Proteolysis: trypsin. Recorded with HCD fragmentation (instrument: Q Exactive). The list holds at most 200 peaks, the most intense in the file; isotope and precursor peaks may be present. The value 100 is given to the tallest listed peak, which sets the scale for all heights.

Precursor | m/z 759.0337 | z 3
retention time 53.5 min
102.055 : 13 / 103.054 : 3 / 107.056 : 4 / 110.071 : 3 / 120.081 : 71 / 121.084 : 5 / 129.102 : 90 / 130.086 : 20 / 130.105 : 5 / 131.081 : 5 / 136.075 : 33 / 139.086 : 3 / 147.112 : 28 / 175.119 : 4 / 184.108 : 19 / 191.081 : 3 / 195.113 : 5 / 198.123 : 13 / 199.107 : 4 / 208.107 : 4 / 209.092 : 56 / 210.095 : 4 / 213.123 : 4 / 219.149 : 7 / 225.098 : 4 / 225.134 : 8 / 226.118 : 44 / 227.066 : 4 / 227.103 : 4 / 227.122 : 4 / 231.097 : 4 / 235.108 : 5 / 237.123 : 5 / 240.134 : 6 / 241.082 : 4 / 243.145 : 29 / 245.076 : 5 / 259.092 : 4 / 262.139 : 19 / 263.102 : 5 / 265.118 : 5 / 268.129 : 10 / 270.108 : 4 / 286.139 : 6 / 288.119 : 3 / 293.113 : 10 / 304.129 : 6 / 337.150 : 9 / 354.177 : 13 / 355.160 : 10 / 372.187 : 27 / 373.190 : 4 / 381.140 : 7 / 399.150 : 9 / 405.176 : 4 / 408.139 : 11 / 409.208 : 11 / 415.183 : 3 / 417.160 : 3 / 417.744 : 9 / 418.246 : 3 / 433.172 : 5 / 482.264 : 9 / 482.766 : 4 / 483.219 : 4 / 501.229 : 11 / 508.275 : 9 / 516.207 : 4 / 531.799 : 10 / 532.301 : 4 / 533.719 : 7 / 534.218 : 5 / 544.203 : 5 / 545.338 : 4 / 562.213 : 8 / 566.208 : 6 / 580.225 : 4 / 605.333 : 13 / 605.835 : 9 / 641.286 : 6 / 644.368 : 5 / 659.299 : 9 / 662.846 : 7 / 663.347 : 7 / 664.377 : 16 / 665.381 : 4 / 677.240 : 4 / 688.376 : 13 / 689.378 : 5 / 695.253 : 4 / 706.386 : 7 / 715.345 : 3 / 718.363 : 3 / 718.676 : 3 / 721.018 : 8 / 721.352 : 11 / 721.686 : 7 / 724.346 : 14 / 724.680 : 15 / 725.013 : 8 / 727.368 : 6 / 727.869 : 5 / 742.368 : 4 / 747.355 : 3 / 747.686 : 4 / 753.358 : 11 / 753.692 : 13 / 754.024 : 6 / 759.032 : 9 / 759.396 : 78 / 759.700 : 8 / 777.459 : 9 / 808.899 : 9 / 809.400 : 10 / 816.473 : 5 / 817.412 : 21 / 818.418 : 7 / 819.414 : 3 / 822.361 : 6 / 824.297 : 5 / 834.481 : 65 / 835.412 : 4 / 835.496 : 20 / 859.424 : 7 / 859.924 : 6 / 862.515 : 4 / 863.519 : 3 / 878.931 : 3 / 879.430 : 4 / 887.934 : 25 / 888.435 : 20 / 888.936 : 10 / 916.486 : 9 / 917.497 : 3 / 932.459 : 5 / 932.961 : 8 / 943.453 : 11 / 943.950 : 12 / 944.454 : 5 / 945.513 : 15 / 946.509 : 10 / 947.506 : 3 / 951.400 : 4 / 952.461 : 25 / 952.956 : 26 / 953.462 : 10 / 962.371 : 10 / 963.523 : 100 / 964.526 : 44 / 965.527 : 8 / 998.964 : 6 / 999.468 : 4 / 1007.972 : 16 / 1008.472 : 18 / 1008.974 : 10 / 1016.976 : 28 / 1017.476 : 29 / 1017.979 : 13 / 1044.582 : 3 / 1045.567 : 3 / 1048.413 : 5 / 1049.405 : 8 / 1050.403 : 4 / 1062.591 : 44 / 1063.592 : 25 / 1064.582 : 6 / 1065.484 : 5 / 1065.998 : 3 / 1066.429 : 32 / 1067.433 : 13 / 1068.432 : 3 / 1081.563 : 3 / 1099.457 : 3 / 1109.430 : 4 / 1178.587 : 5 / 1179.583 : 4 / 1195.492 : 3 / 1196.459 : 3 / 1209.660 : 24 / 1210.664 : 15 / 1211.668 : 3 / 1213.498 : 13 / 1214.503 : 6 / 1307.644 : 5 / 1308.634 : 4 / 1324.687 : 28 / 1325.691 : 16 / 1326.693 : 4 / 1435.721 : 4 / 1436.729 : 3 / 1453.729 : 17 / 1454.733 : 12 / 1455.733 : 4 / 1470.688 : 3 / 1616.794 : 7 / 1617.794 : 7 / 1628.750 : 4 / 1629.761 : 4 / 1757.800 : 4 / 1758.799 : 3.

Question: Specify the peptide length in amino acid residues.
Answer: Peptide length = 19 residues.

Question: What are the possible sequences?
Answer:
- NKEQ[Deamidated]GTYEDFVEGLRVFDK (confidence 0.99)

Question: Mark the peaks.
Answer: y(8) 963.523, y(1)-18 129.102, Imm-F 120.081, y(7) 834.481, y(9) 1062.591, b(2)-17 226.118, y(8) iso1 964.526, Imm-Y 136.075, b(9) 1066.429, b(2) 243.145, y(17)^2+ iso1 1017.476, y(1) 147.112, y(17)^2+ 1016.976, y(11) 1324.687, b(3) 372.187, y(16)^2+ iso1 952.956, y(9) iso1 1063.592, y(16)^2+ 952.461, y(15)^2+ 887.934, y(10) 1209.660, y(1)-17 130.086, y(15)^2+ iso1 888.435, y(2) 262.139, y(17)-18^2+ iso1 1008.472, y(12) 1453.729, y(11) iso1 1325.691, y(17)-18^2+ 1007.972, y(5) 664.377, y(8)-18 945.513, y(10) iso1 1210.664, b(9) iso1 1067.433, Imm-E 102.055, y(17)^2+ iso2 1017.979, b(3)-18 354.177, y(10)^2+ 605.333, b(10) 1213.498, parent-17^3+ iso1 753.692, y(16)-18^2+ iso1 943.950, y(12) iso1 1454.733, b(4) 501.229, parent-17^3+ 753.358, YED internal 408.139, y(3) 409.208, y(18)^3+ iso1 721.352, y(16)-18^2+ 943.453, y(15)^2+ iso2 888.936, y(9)^2+ 531.799, YE internal 293.113, y(13)^2+ iso1 809.400, y(17)-18^2+ iso2 1008.974, VEG-18 internal 268.129, y(8)-18 iso1 946.509, b(3)-17 355.160, y(16)^2+ iso2 953.462, y(6) 777.459, b(6) 659.299, y(7)^2+ 417.744, parent^3+ 759.032, y(10)^2+ iso1 605.835, y(13)^2+ 808.899, y(4) 508.275, y(8)^2+ 482.264, y(8) iso2 965.527, b(2)-18 225.134, b(9)-17 1049.405, y(18)^3+ 721.018, y(13) iso1 1617.794, y(11)^2+ 662.846, b(9)^2+ 533.719, y(14)^2+ 859.424, y(11)^2+ iso1 663.347, y(13) 1616.794, y(18)^3+ iso2 721.686, b(10) iso1 1214.503, b(7) 822.361, VEG internal 286.139, y(12)^2+ 727.368, parent-17^3+ iso2 754.024, y(14)^2+ iso1 859.924, b(6)-18 641.286, b(17)-17^2+ 998.964, y(16)-18^2+ iso2 944.454, b(9)^2+ iso1 534.218, y(1)-18 iso1 130.105, ED internal 245.076, TY internal 265.118, TY-28 internal 237.123, y(12)^2+ iso1 727.869, b(9)-18 1048.413, y(7)-18 816.473, Imm-F iso1 121.084, DF-28 internal 235.108, DF internal 263.102, b(8) 951.400, b(3) iso1 373.190, EQ[Deamidated]-28 internal 231.097, y(12) iso2 1455.733, b(4)-18 483.219, y(9)^2+ iso1 532.301, Q[Deamidated]GT-18 internal 270.108, y(5) iso1 665.381, y(11) iso2 1326.693, b(17)-17^2+ iso1 999.468, y(12)-18 1435.721, EQ[Deamidated]-18 internal 241.082, b(2)-17 iso1 227.122, y(8)^2+ iso1 482.766, b(9)-17 iso1 1050.403, y(15)-18^2+ iso1 879.430, EQ[Deamidated] internal 259.092, ED-18 internal 227.066, y(12)-18 iso1 1436.729, y(12)-18^2+ 718.363, Q[Deamidated]GT internal 288.119, y(8)-18 iso2 947.506, y(7)^2+ iso1 418.246, y(15)-18^2+ 878.931, y(10) iso2 1211.668, y(9)-18 1044.582, b(10)-18 1195.492, y(9)-17 1045.567, EQ[Deamidated]GT internal 417.160, b(9) iso2 1068.432